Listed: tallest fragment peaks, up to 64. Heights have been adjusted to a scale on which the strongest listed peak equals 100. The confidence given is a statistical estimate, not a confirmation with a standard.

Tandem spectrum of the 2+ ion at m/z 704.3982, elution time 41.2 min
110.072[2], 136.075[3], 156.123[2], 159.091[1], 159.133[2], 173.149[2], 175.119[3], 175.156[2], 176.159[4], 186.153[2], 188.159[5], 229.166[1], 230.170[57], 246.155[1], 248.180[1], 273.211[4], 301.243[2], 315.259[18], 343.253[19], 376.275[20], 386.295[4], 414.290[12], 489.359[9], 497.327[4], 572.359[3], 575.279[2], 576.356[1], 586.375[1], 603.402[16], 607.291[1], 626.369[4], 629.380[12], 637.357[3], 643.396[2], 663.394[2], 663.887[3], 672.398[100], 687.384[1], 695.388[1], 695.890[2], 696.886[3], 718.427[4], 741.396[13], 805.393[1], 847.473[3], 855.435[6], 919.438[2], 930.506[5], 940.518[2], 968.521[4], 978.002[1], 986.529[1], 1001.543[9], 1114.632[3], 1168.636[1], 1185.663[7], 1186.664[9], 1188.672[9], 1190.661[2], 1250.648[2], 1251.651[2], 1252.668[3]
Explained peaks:
mz,ion
230.170,intact tag
315.259,a1
343.253,b1
376.275,y1
386.295,a2
414.290,b2
489.359,y2
497.327,b3-CH4SO
586.375,y3-NH3
603.402,y3
626.369,b4-CH4SO
672.398,prec-CH4SO++
695.388,prec-H2O++
695.890,prec-NH3++
718.427,y4
741.396,b5-CH4SO
805.393,b5
847.473,y5
855.435,b6-CH4SO
919.438,b6
930.506,y6-CH4SO
968.521,b7-CH4SO
1001.543,y7-CH4SO
Best candidate: (tmt)-LAM(ox)EN(deam)NIK(tmt)
Reliability: 99%
Mods: a TMT 6/10/11-plex tag on the N-terminus, oxidation on M3, deamidation on N5 and a TMT 6/10/11-plex tag on K8; Theoretical neutral mass: 1406.7845 Da; Mass error: -1.9 ppm; Matched intensity: 73%; Bonds covered: 7 of 7; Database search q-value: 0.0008; Source protein: Lipoamide acyltransferase component of branched-chain alpha-keto acid dehydrogenase complex, mitochondrial (Dbt, P53395); Position in protein: 180-187; Species: Mus musculus; Order taken from the database: none

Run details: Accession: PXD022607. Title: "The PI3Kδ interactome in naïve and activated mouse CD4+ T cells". Source species: Mus musculus. The sample: material: CD4+ T cell blasts; extract: streptavidin affinity purification; mixed: p110δ-AviTag vs control pull-down, unstimulated vs TCR-stimulated. enzyme=trypsin. Instrument: Q Exactive Plus (fragmentation by HCD).